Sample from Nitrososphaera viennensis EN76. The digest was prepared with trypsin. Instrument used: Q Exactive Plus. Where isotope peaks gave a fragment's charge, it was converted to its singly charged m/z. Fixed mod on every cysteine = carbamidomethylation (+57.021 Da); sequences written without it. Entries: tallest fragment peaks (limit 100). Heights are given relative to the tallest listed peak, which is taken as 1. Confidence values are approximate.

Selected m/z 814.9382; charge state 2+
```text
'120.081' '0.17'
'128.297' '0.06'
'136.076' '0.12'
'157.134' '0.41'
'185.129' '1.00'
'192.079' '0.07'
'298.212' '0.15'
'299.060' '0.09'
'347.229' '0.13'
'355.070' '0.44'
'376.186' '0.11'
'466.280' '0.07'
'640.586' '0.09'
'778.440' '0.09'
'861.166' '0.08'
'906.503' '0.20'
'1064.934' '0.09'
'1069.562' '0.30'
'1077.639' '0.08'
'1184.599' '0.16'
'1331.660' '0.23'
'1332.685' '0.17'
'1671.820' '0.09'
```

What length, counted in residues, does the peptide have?
15 amino acid residues.

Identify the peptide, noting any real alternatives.
1. IAIFDYGAGNLFSLK (high)

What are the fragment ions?
120.081 is imm(F), 136.076 is imm(Y), 157.134 is a2, 185.129 is b2, 298.212 is b3, 347.229 is y3, 376.186 is internal-IFD, 778.440 is y7, 906.503 is y9, 1069.562 is y10, 1184.599 is y11, 1331.660 is y12

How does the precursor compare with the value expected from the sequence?
Since the calculated m/z is 814.9378, the error works out to +0.5 ppm.

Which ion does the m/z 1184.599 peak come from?
The signal at m/z 1184.599 is annotated y11: the last 11 residues (DYGAGNLFSLK), charge 1+.